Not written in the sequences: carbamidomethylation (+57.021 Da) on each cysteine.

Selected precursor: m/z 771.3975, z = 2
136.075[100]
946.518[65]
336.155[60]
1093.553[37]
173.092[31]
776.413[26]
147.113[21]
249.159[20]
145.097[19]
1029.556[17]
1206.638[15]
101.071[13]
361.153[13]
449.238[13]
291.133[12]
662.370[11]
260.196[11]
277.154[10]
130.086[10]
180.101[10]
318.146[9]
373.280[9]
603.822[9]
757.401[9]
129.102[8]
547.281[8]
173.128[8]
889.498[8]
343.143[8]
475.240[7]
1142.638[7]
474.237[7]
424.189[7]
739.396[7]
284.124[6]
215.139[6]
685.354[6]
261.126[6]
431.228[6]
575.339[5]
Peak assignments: 147.113 (y1 +K) | 260.196 (y2 +L) | 373.280 (y3 +L) | 575.339 (y5 +SD) | 662.370 (y6 +S) | 776.413 (y7 +N) | 889.498 (y8 +L) | 946.518 (y9 +G) | 1093.553 (y10 +M[Oxidation]) | 547.281 (y10++) | 1206.638 (y11 +L) | 603.822 (y11++) | 685.354 (y12++ +Y) | 173.092 (b2 +TA) | 336.155 (b3 +Y) | 449.238 (b4 +L) | 129.102 (y1-H2O) | 130.086 (y1-NH3) | 1029.556 (y10-CH4SO) | 1142.638 (y11-CH4SO) | 318.146 (b3-H2O) | 431.228 (b4-H2O) | 145.097 (a2) | 739.396 (parent-CH4SO++) | 249.159 (internal-YL-CO) | 261.126 (internal-LM[Oxidation]) | 277.154 (internal-YL) | 424.189 (internal-YLM[Oxidation]) | 136.075 (imm(Y))
ID: TAYLM[Oxidation]GLNSSDLLK
Confidence: confident
Could also be: -
Error: -0.2 ppm; Bonds covered: 11 of 13; From protein: Myosin-3 (MYH3, P11055); Location: 385-398; Taxon: Homo sapiens; Measured neutral mass: 1540.780 Da; Order not shown by the fragments: T1-A2, S10-D11

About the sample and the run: Sample: Homo sapiens. Conditions of this sample: method: strong cation exchange fractionation; extract: strong cation exchange peptide fraction; fraction: SCX fraction 3. The protease used was trypsin. How were the ions fragmented? By HCD.